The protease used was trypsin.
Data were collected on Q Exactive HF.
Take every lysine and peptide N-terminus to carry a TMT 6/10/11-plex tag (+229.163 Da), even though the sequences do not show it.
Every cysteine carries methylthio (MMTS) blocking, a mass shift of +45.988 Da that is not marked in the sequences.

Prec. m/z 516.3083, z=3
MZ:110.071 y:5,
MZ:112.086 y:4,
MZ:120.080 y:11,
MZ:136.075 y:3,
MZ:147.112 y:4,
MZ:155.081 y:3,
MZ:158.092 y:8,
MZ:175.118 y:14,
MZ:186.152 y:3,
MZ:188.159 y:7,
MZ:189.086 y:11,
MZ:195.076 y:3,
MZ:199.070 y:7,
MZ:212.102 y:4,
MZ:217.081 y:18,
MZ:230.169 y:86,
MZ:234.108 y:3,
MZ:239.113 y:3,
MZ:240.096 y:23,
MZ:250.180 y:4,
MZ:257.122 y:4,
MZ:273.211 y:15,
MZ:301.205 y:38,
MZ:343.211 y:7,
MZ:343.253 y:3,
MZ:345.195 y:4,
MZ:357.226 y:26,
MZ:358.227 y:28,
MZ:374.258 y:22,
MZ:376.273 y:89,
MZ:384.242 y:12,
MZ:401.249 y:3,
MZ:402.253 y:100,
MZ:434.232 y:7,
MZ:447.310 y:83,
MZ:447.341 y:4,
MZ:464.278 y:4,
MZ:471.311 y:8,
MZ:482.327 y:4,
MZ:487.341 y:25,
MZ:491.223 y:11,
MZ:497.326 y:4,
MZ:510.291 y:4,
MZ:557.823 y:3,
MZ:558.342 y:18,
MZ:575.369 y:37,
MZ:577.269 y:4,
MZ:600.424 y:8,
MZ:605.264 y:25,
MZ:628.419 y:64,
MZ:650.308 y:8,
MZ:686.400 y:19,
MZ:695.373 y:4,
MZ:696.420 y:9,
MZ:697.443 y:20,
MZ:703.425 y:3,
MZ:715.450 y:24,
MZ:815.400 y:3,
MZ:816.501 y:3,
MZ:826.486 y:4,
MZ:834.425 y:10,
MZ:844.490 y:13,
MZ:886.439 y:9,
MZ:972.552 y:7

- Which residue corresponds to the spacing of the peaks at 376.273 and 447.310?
  Measured gap 71.037 versus residue mass 71.037: a match to alanine (A).

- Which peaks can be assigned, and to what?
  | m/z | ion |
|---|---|
| 376.273 | y1 |
| 447.310 | y2 |
| 575.369 | y3 |
| 703.425 | y4 |
| 301.205 | b1 |
| 402.253 | b2 |
| 628.419 | b4 |
| 715.450 | b5 |
| 844.490 | b6 |
| 972.552 | b7 |
| 558.342 | y3-NH3 |
| 686.400 | y4-NH3 |
| 384.242 | b2-H2O |
| 497.326 | b3-H2O |
| 697.443 | b5-H2O |
| 826.486 | b6-H2O |
| 273.211 | a1 |
| 374.258 | a2 |
| 487.341 | a3 |
| 600.424 | a4 |
| 816.501 | a6 |
| 189.086 | internal SE-CO |
| 199.070 | internal SE-H2O |
| 217.081 | internal SE |
| 257.122 | internal QQ |
| 230.169 | cleaved tag |

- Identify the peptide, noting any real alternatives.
  #1 ATIISEQQAK	0.99

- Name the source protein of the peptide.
  Signal transducer and activator of transcription 5A (Stat5a, P42230, Mus musculus), residues 371 to 380; the same sequence is also encoded elsewhere (other genes: 3).